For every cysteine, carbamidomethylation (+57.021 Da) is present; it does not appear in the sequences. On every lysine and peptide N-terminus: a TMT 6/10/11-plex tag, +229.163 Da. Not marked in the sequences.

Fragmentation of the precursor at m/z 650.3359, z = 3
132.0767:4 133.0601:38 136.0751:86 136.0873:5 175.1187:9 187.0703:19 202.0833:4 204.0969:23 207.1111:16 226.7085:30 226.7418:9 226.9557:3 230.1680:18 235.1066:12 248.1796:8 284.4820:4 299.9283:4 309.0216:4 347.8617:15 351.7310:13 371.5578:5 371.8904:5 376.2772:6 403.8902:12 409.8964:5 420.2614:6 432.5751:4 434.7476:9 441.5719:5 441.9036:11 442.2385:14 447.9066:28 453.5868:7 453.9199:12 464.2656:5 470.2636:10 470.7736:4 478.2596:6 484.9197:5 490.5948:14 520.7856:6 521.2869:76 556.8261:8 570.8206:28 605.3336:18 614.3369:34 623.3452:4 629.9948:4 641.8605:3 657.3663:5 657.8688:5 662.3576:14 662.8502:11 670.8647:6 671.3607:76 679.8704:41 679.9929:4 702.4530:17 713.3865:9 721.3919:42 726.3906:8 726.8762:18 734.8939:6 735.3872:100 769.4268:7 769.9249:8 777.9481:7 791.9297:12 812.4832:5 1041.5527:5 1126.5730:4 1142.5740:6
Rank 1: KDHSDVSNQLYAN (prob. 90%)
PTMs: only the fixed ones; Error: -10.1 ppm; Intensity explained: 58%; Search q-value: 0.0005; Cleavage: one end was not made by the enzyme; Order not shown by the fragments: K1-D2, S4-D5
Peak identities:
y1 133.0601
imm Y 136.0751
y2-NH3 187.0703
int. SN 202.0833
y2 204.0969
int. YA-CO 207.1111
cleaved tag 230.1680
int. YA 235.1066
b2^2+ 351.7310
b3^2+ 420.2614
b5^2+ 521.2869
b6^2+ 570.8206
b7-H2O^2+ 605.3336
b7^2+ 614.3369
b8-H2O^2+ 662.3576
b8-NH3^2+ 662.8502
b8^2+ 671.3607
b2 702.4530
b9-NH3^2+ 726.8762
b9^2+ 735.3872
b10^2+ 791.9297

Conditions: The sample originates from Arabidopsis thaliana. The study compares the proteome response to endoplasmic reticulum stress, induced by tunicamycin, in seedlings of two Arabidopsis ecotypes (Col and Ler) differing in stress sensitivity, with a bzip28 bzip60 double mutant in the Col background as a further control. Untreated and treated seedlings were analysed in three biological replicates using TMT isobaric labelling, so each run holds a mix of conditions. Recorded for this sample: material: whole seedlings. The enzyme used for digestion was trypsin. The peptide ions were fragmented by HCD; the mass spectrometer was Q Exactive.